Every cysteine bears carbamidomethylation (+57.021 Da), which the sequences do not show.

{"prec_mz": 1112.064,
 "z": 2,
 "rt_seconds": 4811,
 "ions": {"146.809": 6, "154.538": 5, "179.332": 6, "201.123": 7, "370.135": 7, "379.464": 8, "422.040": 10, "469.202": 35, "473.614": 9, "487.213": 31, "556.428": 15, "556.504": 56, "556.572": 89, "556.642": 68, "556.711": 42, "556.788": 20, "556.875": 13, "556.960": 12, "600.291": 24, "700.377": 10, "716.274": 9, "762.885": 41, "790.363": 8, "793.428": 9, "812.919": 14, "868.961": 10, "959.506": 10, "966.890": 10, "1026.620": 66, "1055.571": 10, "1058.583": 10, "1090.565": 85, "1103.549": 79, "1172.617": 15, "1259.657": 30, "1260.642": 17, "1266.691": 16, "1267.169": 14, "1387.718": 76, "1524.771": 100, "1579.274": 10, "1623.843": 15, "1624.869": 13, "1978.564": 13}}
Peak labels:
ion	m/z
y16	1524.771
p-NH3++	1103.549
y15	1387.718
y16++	762.885
b5-H2O	469.202
b5	487.213
y13	1259.657
b6	600.291
y17	1623.843
y12	1172.617
y10	1058.583
y18++	868.961
y9	959.506
b4-H2O	370.135
Best hit: (carb)-AGESVLVHGASGGVGLAACQIAR (90%)
Modified residues: carbamylation on the N-terminus; Molecular formula: C92H155N31O31S; Calculated mass: 2222.1226 Da; Share of listed intensity explained: 42%; Bonds covered: 8 of 22; Protein's organism: Homo sapiens; Stretches of unproven order: A1-V5, G9-A10, G15-R23

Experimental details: Source organism: Homo sapiens. Recorded for this sample: strain: NB4; material: cells; medium: RPMI-1640; method: label-free nanoLC-MS/MS, Q Exactive, Top10 HCD. The digesting enzyme was trypsin. Precursors were fragmented using HCD.